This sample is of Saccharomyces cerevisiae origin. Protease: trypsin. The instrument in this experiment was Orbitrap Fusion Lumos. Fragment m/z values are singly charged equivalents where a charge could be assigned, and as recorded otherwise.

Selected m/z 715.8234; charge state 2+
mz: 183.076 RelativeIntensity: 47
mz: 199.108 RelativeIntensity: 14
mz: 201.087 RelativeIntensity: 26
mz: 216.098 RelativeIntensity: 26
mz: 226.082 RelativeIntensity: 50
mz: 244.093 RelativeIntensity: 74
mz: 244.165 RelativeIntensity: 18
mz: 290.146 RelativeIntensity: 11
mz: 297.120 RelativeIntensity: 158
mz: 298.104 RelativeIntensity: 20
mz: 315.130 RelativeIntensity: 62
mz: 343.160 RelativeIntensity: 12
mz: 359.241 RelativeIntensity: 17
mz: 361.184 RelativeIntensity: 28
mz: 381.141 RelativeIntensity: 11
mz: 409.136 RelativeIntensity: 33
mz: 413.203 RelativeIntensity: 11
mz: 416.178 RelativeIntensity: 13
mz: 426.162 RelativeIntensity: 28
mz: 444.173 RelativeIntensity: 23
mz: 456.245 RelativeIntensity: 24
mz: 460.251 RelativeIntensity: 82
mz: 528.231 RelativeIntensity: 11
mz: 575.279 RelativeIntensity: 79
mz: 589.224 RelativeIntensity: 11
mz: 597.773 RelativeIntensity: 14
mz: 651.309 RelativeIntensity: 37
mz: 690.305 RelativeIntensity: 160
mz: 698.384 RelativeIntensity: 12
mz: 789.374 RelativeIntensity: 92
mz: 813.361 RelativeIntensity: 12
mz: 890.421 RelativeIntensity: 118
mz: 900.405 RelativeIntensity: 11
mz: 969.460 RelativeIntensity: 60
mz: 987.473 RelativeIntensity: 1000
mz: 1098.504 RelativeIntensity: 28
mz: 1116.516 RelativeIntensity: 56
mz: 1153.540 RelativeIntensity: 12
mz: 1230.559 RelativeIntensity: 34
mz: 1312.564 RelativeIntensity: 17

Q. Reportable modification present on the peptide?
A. No, nothing to report.

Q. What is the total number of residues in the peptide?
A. Length: 13 residues.

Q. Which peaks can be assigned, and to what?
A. 290.146 y2 +DR, 361.184 y3 +A, 460.251 y4 +V, 575.279 y5 +D, 690.305 y6 +D, 789.374 y7 +V, 890.421 y8 +T, 987.473 y9 +P, 1116.516 y10 +E, 1230.559 y11 +N, 201.087 b2 +EA, 315.130 b3 +N, 444.173 b4 +E, 969.460 y9-18, 1098.504 y10-18, 183.076 b2-18, 297.120 b3-18, 298.104 b3-17, 426.162 b4-18, 416.178 a4, 199.108 int(PT), 216.098 int(NE-28), 226.082 int(NE-18), 244.093 int(NE), 413.203 int(PTVD), 528.231 int(PTVDD)

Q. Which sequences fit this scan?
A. EANEPTVDDVADR
Estimated probability: 99%
Not ruled out: none